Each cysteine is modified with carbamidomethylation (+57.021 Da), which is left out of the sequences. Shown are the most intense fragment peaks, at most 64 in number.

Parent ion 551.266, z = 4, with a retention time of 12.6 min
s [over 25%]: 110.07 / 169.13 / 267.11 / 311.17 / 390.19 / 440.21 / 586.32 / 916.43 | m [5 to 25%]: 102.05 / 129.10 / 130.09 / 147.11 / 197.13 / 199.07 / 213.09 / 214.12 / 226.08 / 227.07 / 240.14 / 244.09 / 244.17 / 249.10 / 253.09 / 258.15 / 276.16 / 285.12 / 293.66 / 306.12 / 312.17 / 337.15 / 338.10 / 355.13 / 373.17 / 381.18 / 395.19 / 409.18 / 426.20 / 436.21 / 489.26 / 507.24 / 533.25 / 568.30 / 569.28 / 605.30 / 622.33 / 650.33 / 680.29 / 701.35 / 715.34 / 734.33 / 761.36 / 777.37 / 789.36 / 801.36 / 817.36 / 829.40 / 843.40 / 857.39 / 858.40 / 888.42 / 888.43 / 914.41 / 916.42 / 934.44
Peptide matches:
#1 HETSKDHVPVNEQDPVNEK (prob. 0.99)
Chemical formula: C92H144N28O35
Monoisotopic mass: 2201.0349 Da
Share of listed intensity explained: 66%
Protein: Semen coagulum protein (SVP200, A0A7M1IL81)
Protein's organism: Oryctolagus cuniculus
Measured neutral mass: 2201.035 Da
Fragment ions:
147.11 → y_1+
276.16 → y_2+
390.19 → y_3+
489.26 → y_4+
586.32 → y_5+
293.66 → y_5++
701.35 → y_6+
829.40 → y_7+
267.11 → b_2+
934.44 → b_8+
857.39 → b_15++
129.10 → y_1-H2O+
130.09 → y_1-NH3+
258.15 → y_2-H2O+
373.17 → y_3-NH3+
569.28 → y_5-NH3+
249.10 → b_2-H2O+
680.29 → b_6-H2O+
817.36 → b_7-H2O+
409.18 → b_7-H2O++
916.43 → b_8-H2O+
507.24 → b_9-H2O++
169.13 → internal VP-CO
197.13 → internal VP
214.12 → internal VN
226.08 → internal NE-H2O
244.09 → internal NE
253.09 → internal DH
311.17 → internal PVN
426.20 → internal DPVN
440.21 → internal PVNE
102.05 → imm E
110.07 → imm H

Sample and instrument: The sample analysed here came from Oryctolagus cuniculus. Cleavage enzyme: trypsin. Data were collected on TripleTOF 5600.